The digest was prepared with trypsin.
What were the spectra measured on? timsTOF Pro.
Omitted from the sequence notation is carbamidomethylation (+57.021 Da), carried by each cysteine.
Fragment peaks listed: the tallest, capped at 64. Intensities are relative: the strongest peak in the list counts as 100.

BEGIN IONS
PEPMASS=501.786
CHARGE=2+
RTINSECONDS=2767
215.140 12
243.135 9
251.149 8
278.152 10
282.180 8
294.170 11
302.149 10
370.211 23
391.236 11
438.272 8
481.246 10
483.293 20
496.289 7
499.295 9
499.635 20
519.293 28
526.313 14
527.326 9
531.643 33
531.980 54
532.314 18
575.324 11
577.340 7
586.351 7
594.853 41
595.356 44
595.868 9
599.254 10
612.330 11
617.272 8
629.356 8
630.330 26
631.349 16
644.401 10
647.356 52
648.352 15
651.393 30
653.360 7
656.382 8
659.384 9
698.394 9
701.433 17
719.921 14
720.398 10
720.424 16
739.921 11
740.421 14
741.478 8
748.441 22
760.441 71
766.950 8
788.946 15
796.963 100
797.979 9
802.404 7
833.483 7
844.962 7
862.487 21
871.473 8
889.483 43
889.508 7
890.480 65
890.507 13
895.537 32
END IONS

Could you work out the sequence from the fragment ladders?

Precursor: m/z 501.786; charge: 2+; neutral mass: 1001.557 Da.

Start at 19.018 (water plus a proton) and follow the y series from the C-terminus:
y2 278.152: +259.134 = maybe K + M; order not shown
y3 391.236: +113.084 = L/I
y4 519.293: +128.057 = Q
y5 647.356: +128.063 = Q
y6 760.441: +113.085 = L/I
y7 889.483: +129.042 = E
From the last y ion to the intact peptide (MH+): 113.08 = L/I

The b ladder begins at 1.007 (a proton) and is read from the N-terminus:
b2 243.135: +242.128 = maybe E + L/I, or K + N; order not shown
b 612.330: +369.195 = a gap, left open
Gap between the last b ion and the whole peptide (MH+, less water): 372.22 = a gap, left open

Together the steps give LELQQL<gap 259.134>, with each open stretch written as its mass. L is written for L/I.

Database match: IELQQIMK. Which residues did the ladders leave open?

MK weighs 259.135, for the gap of 259.134.
Calculated mass 1001.558 Da; observed 1001.557 Da.

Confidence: 99%
Peak identities: a2+ = 215.140; b2+ = 243.135; y2+ = 278.152; LQQ internal = 370.211; y3+ = 391.236; LQQI internal = 483.293; y4+ = 519.293; b5+ = 612.330; y5-NH3+ = 630.330; y5+ = 647.356; y6+ = 760.441; y7-H2O+ = 871.473; y7+ = 889.483